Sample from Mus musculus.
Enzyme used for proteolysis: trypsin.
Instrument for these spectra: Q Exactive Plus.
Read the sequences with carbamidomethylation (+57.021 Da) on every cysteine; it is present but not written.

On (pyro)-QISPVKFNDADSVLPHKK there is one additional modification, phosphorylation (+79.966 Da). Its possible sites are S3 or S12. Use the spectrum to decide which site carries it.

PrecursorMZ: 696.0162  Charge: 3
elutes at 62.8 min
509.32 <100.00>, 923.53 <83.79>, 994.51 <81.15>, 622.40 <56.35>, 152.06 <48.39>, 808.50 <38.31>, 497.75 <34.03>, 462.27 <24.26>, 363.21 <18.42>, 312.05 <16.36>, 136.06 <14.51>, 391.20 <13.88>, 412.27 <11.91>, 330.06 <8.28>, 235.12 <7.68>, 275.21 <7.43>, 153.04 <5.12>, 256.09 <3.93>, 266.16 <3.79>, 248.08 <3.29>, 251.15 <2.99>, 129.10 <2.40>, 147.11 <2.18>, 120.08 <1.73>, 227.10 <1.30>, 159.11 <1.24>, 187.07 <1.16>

S3, not S12, is consistent with y8++ at 462.27, y7+ at 808.50 and y8+ at 923.53. Site = S3; peptide = (pyro)-QIS(ph)PVKFNDADSVLPHKK.

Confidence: 0.99
Annotated peaks:
509.32	y4+
923.53	y8+
994.51	b9-H3PO4+
622.40	y5+
808.50	y7+
497.75	b9-H3PO4++
462.27	y8++
363.21	PHK internal
391.20	b4-H3PO4+
412.27	y3+
235.12	PH internal
275.21	y2+
266.16	HK internal
129.10	y1-H2O+
147.11	y1+
120.08	imm F
187.07	DA internal